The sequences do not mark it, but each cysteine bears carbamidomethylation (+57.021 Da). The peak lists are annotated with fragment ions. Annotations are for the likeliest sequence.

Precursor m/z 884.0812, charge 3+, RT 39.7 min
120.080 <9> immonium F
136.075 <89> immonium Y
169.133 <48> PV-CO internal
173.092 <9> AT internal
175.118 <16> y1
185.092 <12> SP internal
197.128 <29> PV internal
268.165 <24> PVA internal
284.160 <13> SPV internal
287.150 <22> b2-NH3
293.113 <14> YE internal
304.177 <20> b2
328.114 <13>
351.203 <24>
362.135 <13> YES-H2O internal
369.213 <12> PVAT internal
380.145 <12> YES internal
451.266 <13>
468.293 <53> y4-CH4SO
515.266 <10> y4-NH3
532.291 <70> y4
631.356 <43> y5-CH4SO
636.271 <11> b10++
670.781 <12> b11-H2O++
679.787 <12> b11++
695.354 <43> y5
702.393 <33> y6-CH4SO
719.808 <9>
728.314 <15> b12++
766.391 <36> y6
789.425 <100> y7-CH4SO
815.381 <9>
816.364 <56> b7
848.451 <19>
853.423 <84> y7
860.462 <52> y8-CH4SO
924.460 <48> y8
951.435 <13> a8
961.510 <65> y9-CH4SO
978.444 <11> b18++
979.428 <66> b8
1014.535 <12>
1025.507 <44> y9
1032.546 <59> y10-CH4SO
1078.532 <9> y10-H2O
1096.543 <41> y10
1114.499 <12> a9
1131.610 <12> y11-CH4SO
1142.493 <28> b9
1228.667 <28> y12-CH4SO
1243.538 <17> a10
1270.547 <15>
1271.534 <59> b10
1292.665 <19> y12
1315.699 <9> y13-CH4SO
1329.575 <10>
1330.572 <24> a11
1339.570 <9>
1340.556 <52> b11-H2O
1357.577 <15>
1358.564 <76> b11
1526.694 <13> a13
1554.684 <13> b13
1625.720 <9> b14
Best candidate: FRPN[+0.9840]EGNYYESPVATASAYPLM[+15.9949]R
Match probability: 0.55
Close rivals: FRPNEGN[+0.9840]YYESPVATASAYPLM[+15.9949]R, 0.40
Protein match: RagB/SusD family nutrient uptake outer membrane protein (CUB97_06185, A0A2M8M9H4)
Organism: Prevotella intermedia
Observed mass: 2649.222 Da

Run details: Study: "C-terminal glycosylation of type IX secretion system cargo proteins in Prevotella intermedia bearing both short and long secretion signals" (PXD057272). Taxonomy: Prevotella intermedia ATCC 25611 = DSM 20706. The proteins had been digested by trypsin. Spectra from Orbitrap Fusion Lumos.